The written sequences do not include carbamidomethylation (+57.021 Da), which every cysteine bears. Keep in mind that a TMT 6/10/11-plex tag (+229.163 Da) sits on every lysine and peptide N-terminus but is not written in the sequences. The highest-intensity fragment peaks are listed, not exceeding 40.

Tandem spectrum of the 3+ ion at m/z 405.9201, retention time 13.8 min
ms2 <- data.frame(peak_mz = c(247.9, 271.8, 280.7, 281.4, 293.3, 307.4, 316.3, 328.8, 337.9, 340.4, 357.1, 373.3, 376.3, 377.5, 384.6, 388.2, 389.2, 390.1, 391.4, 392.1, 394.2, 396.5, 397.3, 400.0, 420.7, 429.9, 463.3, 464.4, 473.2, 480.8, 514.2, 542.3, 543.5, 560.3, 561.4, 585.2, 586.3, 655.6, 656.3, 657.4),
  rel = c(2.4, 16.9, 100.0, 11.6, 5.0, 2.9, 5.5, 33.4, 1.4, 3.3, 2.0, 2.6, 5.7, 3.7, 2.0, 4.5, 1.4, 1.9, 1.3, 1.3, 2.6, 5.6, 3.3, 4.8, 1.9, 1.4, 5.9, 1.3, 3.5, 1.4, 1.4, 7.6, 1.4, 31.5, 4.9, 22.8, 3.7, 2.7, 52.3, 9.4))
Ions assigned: 376.3 = y1, 463.3 = y2, 560.3 = y3, 280.7 = y3^2, 316.3 = y4^2, 514.2 = b4, 585.2 = b5, 293.3 = b5^2, 656.3 = b6, 328.8 = b6^2, 542.3 = y3-18, 271.8 = y3-18^2, 464.4 = y2+i, 543.5 = y3-18+i, 561.4 = y3+i, 586.3 = b5+i, 657.4 = b6+i
First choice: VAGGAAPSK
Match confidence: very strong
Modified residues: only the fixed ones
Formula: C48[13C]8H96N12[15N]2O15
Precursor mass error: -0.3 ppm
Intensity explained: 82%
Bond coverage: 5 of 8
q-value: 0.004
Source protein: Nucleolar and coiled-body phosphoprotein 1 (NOLC1, Q14978)
Location: 497-505
Species: Homo sapiens
Observed mass: 1214.738 Da
Order taken from the database: V1-G4

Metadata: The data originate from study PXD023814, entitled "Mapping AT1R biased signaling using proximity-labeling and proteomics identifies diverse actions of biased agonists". Sample origin: Homo sapiens. Doxycycline-induced AT1R-APEX cells, biotin-phenol/H2O2 labeling, TCA precipitation, streptavidin enrichment, LysC/trypsin on-bead digestion, SL-TMT labeling and pooling, Sep-Pak C18; Orbitrap Fusion / Fusion Lumos LC-MS/MS. The sample: material: cells (streptavidin-enriched proximity-labeled proteins); genotype: doxycycline-inducible AT1R-APEX overexpression; extract: biotin-streptavidin enrichment; method: TMT multiplexed labeling, Orbitrap. Digestion was done with trypsin. The data were collected using CID fragmentation. Low-resolution MS/MS; allow 0.5 m/z on fragment masses.